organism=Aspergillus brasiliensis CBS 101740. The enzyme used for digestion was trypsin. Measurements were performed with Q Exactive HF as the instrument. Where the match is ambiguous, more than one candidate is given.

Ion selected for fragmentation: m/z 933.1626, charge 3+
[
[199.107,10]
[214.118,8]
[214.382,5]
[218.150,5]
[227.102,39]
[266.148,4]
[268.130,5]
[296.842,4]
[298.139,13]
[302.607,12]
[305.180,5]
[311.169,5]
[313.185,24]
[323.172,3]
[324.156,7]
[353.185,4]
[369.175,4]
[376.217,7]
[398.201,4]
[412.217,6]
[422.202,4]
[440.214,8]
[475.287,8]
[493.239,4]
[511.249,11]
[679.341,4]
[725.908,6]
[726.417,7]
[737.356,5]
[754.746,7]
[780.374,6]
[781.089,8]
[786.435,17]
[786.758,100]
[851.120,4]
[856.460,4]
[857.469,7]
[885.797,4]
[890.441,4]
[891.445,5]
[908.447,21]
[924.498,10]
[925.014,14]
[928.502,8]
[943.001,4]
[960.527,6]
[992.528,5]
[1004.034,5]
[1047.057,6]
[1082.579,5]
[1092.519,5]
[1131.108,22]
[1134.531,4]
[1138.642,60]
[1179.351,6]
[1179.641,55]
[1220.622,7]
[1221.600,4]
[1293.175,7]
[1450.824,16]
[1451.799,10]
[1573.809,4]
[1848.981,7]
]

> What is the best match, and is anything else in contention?
AAAPEPPASSAPATQPSKPLAAPVDVASAK [0.99]

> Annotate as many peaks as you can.
214.118 b3+ | 218.150 y2+ | 266.148 int PPA | 298.139 int APE | 305.180 y3+ | 311.169 b4+ | 313.185 int PSK | 324.156 int PEP | 369.175 int AAPE | 376.217 y4+ | 398.201 int PATQ | 412.217 a5+ | 422.202 b5-H2O+ | 440.214 b5+ | 475.287 y5+ | 511.249 int PPASSA | 725.908 y15++ | 786.435 y8+ | 857.469 y9+ | 885.797 y28+++ | 924.498 y19++ | 928.502 y10+ | 1047.057 y22++ | 1082.579 y23++ | 1131.108 y24++ | 1138.642 y12+ | 1179.641 y25++ | 1450.824 y15+